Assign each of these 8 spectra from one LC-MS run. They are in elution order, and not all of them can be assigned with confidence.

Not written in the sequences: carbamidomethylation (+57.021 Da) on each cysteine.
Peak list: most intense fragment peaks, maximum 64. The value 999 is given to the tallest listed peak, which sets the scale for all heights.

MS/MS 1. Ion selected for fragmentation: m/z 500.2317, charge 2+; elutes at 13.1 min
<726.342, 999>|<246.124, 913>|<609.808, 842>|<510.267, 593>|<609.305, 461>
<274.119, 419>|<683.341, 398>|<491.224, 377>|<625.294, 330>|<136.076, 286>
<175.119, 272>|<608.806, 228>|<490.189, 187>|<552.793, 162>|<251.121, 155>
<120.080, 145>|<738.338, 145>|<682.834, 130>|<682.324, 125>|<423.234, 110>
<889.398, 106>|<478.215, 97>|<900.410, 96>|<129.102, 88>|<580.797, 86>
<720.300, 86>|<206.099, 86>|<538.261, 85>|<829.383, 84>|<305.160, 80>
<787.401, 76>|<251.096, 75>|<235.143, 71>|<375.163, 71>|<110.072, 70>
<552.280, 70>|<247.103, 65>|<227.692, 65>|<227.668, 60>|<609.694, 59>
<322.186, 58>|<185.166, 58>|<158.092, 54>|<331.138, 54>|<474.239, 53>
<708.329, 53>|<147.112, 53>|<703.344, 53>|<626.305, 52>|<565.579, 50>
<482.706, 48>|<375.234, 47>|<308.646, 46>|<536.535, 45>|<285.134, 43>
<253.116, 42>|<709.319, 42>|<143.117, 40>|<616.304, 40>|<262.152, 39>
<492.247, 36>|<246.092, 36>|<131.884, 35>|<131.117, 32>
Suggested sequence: unknown
Observed mass: 998.449 Da

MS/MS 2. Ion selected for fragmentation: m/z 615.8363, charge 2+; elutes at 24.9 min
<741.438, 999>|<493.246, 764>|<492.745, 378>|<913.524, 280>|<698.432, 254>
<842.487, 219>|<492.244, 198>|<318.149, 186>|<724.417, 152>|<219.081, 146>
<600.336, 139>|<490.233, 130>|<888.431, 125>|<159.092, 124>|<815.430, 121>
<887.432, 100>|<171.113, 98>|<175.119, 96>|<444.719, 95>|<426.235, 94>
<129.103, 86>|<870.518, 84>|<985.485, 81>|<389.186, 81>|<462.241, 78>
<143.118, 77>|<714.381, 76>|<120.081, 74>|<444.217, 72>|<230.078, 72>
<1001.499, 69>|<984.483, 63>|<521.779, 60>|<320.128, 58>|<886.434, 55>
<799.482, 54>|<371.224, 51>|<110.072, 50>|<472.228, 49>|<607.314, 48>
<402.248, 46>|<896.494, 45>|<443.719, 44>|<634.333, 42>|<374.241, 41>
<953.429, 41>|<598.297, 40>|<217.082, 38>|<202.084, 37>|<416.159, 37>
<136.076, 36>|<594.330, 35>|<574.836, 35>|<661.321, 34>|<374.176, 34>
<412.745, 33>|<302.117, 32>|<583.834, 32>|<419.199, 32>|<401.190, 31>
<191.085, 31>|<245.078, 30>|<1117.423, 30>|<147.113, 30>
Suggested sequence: GLM(+15.99)ATPAK(+43.01)LNR - fairly confident
Calculated monoisotopic mass: 1229.6550 Da
Backbone bonds with an ion: 6 of 10
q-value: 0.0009
Observed mass: 1229.658 Da
Ions assigned:
175.119	y(1)
402.248	y(3)
741.438	y(6)
371.224	y(6)(2+)
842.487	y(7)
913.524	y(8)
171.113	b(2)
318.149	b(3)
389.186	b(4)
490.233	b(5)
724.417	y(6)-NH3
412.745	y(7)-H2O(2+)
896.494	y(8)-NH3
521.779	y(9)-H2O(2+)
426.235	b(5)-CH4SO
472.228	b(5)-H2O
594.330	b(7)-CH4SO
143.118	a(2)
462.241	a(5)
583.834	prec-CH4SO(2+)
302.117	internal M(+15.99)AT-H2O
320.128	internal M(+15.99)AT

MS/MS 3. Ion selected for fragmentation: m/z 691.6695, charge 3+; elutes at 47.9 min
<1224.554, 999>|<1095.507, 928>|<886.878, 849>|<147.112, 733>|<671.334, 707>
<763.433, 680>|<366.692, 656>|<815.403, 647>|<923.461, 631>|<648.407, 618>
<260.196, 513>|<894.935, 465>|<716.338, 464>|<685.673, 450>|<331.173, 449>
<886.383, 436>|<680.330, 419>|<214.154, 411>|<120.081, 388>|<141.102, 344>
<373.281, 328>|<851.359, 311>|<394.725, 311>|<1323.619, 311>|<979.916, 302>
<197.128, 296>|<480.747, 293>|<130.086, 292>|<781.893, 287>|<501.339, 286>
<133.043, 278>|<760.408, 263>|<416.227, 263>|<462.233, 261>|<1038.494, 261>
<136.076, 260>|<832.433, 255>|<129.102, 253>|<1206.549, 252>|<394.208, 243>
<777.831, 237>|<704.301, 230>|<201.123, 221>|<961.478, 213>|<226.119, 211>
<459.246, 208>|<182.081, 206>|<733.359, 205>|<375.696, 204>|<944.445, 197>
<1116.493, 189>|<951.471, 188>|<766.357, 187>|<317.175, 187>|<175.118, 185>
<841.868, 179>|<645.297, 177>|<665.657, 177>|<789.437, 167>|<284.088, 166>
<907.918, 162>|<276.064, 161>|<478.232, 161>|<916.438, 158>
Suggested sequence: QLK(+43.01)EHAVEGDCDFQLLK - fairly confident
Calculated monoisotopic mass: 2071.9997 Da
Backbone bonds with an ion: 13 of 16
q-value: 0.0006
From protein: Alpha-2-HS-glycoprotein (AHSG, P02765)
Position in protein: 104-120
Observed mass: 2071.987 Da
Ions assigned:
147.112	y(1)
260.196	y(2)
373.281	y(3)
501.339	y(4)
648.407	y(5)
763.433	y(6)
923.461	y(7)
462.233	y(7)(2+)
1038.494	y(8)
1095.507	y(9)
1224.554	y(10)
1323.619	y(11)
766.357	y(13)(2+)
916.438	y(15)(2+)
375.696	b(6)(2+)
129.102	y(1)-H2O
130.086	y(1)-NH3
1206.549	y(10)-H2O
907.918	y(15)-NH3(2+)
331.173	b(5)-H2O(2+)
733.359	b(6)-NH3
366.692	b(6)-H2O(2+)
832.433	b(7)-NH3
416.227	b(7)-H2O(2+)
961.478	b(8)-NH3
480.747	b(8)-H2O(2+)
704.301	b(12)-H2O(2+)
777.831	b(13)-H2O(2+)
841.868	b(14)-H2O(2+)
214.154	a(2)
685.673	prec-H2O(3+)
276.064	internal DC
120.081	imm(F)
133.043	imm(C(cam))

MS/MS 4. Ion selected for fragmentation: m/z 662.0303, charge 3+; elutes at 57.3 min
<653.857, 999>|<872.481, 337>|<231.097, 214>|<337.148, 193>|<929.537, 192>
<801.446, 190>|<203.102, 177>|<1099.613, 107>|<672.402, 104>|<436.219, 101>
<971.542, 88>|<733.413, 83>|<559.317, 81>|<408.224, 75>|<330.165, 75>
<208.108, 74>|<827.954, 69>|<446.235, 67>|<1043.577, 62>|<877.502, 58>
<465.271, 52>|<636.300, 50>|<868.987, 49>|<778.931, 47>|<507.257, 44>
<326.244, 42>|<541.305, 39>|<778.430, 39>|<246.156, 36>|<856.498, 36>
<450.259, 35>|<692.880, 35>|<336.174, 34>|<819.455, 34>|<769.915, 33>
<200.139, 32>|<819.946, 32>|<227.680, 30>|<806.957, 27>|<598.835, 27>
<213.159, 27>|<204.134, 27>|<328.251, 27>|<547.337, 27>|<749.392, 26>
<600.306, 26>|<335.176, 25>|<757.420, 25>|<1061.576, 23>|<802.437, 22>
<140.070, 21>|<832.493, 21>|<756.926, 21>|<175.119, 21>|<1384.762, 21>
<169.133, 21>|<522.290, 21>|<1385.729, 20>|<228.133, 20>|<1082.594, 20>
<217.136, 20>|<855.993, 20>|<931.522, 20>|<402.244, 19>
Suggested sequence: TEVVK(+43.01)NNLNPVWRPFK - fairly confident
Calculated monoisotopic mass: 1983.0690 Da
Backbone bonds with an ion: 9 of 15
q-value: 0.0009
From protein: Copine-3 (CPNE3, O75131)
Position in protein: 180-195
Observed mass: 1983.069 Da
Ions assigned:
547.337	y(4)
733.413	y(5)
832.493	y(6)
929.537	y(7)
465.271	y(7)(2+)
1043.577	y(8)
522.290	y(8)(2+)
1384.762	y(11)
692.880	y(11)(2+)
778.430	y(12)(2+)
827.954	y(13)(2+)
877.502	y(14)(2+)
231.097	b(2)
330.165	b(3)
408.224	y(6)-NH3(2+)
769.915	y(12)-NH3(2+)
819.455	y(13)-NH3(2+)
868.987	y(14)-NH3(2+)
203.102	a(2)
778.931	y(12)(2+) iso1

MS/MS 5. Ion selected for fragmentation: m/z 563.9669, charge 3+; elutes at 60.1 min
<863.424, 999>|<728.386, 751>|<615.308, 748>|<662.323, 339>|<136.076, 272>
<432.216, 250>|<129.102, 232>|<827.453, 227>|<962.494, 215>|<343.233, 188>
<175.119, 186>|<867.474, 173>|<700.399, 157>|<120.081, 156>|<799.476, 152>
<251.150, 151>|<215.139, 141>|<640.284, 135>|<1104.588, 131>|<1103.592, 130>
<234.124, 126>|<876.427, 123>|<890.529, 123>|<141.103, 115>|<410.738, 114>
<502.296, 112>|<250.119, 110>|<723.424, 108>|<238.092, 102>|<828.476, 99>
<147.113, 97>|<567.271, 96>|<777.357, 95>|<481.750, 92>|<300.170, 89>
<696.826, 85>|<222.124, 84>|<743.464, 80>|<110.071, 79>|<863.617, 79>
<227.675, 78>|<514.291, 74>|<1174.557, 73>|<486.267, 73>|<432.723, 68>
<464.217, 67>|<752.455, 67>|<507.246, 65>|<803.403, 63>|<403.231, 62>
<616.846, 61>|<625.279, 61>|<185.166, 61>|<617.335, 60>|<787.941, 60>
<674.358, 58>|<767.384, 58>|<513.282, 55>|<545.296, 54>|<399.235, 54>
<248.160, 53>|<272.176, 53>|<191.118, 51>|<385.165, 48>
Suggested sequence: RELSELVYT(-18.01)DVLDR - leaning; alternatively RELSELVYTD(-18.01)VLDR - doubtful
Too few site-determining ions to place the modification firmly.
From protein: Marginal zone B- and B1-cell-specific protein (MZB1, Q8WU39)
Position in protein: 80-93
Observed mass: 1688.879 Da
Ions assigned for the leading candidate:
175.119	y(1)
403.231	y(3)
502.296	y(4)
617.335	y(5)
863.424	y(7)
432.216	y(7)(2+)
962.494	y(8)
481.750	y(8)(2+)
767.384	y(13)(2+)
399.235	b(3)
486.267	b(4)
615.308	b(5)
728.386	b(6)
827.453	b(7)
191.118	b(3)-H2O(2+)
700.399	a(6)
136.076	imm(Y)

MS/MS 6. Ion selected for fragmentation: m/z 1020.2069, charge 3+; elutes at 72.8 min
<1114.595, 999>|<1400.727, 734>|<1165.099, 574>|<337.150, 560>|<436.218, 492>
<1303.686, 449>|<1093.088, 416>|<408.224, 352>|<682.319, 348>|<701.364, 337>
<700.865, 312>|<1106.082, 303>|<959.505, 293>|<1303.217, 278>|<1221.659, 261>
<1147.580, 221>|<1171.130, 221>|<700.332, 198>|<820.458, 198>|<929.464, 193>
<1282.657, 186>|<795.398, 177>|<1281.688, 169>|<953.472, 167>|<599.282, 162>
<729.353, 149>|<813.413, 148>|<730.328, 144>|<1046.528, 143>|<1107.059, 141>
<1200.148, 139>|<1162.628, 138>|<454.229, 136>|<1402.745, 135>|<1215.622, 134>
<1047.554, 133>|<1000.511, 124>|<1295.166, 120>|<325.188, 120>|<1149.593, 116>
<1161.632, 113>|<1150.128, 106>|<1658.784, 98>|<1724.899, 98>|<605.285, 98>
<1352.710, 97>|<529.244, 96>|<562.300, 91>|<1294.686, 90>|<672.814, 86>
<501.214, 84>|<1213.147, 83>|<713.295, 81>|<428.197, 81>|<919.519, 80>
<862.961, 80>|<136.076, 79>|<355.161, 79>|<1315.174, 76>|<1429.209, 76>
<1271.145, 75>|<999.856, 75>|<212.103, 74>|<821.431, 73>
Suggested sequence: no peptide assigned
Observed mass: 3057.599 Da

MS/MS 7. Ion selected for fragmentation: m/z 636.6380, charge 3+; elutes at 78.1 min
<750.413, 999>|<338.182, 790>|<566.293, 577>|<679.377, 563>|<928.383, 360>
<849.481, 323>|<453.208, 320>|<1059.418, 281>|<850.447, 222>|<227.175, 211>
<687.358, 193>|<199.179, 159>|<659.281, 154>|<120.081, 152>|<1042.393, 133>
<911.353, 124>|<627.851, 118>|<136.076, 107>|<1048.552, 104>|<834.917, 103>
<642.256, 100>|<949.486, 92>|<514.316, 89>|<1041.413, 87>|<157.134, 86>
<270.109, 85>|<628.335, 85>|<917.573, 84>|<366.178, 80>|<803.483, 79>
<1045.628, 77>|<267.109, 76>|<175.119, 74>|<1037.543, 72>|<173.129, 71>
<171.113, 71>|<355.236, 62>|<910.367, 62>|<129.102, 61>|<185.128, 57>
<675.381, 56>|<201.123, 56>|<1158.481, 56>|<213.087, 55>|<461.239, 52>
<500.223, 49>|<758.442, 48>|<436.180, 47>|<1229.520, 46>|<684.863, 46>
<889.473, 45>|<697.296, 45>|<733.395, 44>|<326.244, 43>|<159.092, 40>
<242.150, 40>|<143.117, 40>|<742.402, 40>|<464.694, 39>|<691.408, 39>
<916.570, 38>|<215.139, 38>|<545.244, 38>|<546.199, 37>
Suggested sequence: IGENMNPDGMVALLDYR - confident
Calculated monoisotopic mass: 1906.8917 Da
Backbone bonds with an ion: 11 of 16
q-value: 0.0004
From protein: Translationally-controlled tumor protein (TPT1, P13693)
Position in protein: 136-152
Observed mass: 1906.892 Da
Ions assigned:
175.119	y(1)
338.182	y(2)
453.208	y(3)
566.293	y(4)
679.377	y(5)
750.413	y(6)
849.481	y(7)
1037.543	y(9)
171.113	b(2)
659.281	b(6)
928.383	b(9)
1059.418	b(10)
1158.481	b(11)
1229.520	b(12)
436.180	y(3)-NH3
642.256	b(6)-NH3
910.367	b(9)-H2O
911.353	b(9)-NH3
1041.413	b(10)-H2O
1042.393	b(10)-NH3
143.117	a(2)
157.134	internal AL-CO
185.128	internal AL
199.179	internal LL-CO
213.087	internal PD
227.175	internal LL
270.109	internal PDG
136.076	imm(Y)

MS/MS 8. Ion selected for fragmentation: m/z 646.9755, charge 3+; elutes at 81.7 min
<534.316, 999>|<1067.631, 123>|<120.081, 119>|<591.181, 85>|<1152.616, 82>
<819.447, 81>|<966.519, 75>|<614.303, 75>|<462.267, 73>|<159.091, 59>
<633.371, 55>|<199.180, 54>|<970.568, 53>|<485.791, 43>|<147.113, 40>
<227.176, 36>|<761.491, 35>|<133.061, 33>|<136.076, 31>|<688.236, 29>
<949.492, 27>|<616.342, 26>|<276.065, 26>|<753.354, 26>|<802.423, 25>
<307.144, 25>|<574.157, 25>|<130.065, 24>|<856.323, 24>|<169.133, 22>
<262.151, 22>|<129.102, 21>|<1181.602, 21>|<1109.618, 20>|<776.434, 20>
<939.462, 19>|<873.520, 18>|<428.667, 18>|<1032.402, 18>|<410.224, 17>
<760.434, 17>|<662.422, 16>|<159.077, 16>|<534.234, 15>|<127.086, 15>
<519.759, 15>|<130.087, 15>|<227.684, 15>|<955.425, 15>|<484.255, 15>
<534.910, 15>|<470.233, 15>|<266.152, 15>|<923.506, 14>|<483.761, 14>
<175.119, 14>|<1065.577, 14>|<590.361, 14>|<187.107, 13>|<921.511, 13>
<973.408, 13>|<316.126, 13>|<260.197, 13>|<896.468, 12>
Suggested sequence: DCSNNPVSVFWK(+43.01)TVSR - fairly confident
Calculated monoisotopic mass: 1937.9054 Da
Backbone bonds with an ion: 11 of 15
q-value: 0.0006
From protein: ADP-ribosyl cyclase/cyclic ADP-ribose hydrolase 1 (CD38, P28907)
Position in protein: 179-194
Observed mass: 1937.905 Da
Ions assigned:
175.119	y(1)
262.151	y(2)
462.267	y(4)
633.371	y(5)
819.447	y(6)
410.224	y(6)(2+)
966.519	y(7)
483.761	y(7)(2+)
1065.577	y(8)
1152.616	y(9)
276.065	b(2)
591.181	b(5)
688.236	b(6)
973.408	b(9)
616.342	y(5)-NH3
802.423	y(6)-NH3
949.492	y(7)-NH3
574.157	b(5)-NH3
856.323	b(8)-H2O
316.126	internal SNN
120.081	imm(F)
159.091	imm(W)

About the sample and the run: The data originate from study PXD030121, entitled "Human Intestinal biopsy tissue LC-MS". The sample was obtained from Homo sapiens. Recorded for this sample: material: colon biopsy tissue; clinical group: severe ulcerative colitis; treatment: none (no infliximab history). The digestion used trypsin. Mass spectrometer Orbitrap Exploris 480, fragmentation HCD.